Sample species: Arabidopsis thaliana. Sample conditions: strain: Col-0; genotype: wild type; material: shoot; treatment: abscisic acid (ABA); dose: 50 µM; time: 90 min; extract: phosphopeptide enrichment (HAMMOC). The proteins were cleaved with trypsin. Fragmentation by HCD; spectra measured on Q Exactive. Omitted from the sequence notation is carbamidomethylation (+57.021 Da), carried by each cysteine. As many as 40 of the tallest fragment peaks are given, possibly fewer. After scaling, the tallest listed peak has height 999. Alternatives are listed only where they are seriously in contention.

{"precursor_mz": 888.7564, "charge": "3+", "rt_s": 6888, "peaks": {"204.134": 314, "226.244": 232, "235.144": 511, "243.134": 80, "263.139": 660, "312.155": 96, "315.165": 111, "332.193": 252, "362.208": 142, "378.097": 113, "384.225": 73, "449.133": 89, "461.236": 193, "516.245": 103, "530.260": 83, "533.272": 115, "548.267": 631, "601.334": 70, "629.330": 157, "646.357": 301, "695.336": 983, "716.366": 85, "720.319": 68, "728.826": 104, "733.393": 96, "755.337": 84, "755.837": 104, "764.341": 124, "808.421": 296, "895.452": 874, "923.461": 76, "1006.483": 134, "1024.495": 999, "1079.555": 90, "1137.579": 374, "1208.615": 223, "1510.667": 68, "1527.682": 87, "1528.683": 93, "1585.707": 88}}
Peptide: VYVGNLSW[+3.9949]GVDDM[+15.9949]ALESLFSEQGK, probability 0.90
Mods: oxidation to kynurenine on W8 and oxidation on M13
Calculated mass: 2663.2425 Da
Precursor mass error: +1.8 ppm
Measured neutral mass: 2663.247 Da
Fragment matches: y9 (1024.495) | y6 (695.336) | y8 (895.452) | b2 (263.139) | y5 (548.267) | a2 (235.144) | y10 (1137.579) | y2 (204.134) | b6 (646.357) | y7 (808.421) | y3 (332.193) | y11 (1208.615) | y4 (461.236) | b6-17 (629.330) | b3 (362.208) | y9-18 (1006.483) | b5 (533.272) | int. DDM[+15.9949] (378.097) | y3-17 (315.165) | b5-17 (516.245) | b7 (733.393) | b14 M+1 (1528.683) | b10 (1079.555) | int. DDM[+15.9949]A (449.133) | y14 (1585.707) | b14 (1527.682) | b7-17 (716.366) | y5-18 (530.260) | int. LE (243.134) | b8 (923.461) | int. VGNL (384.225)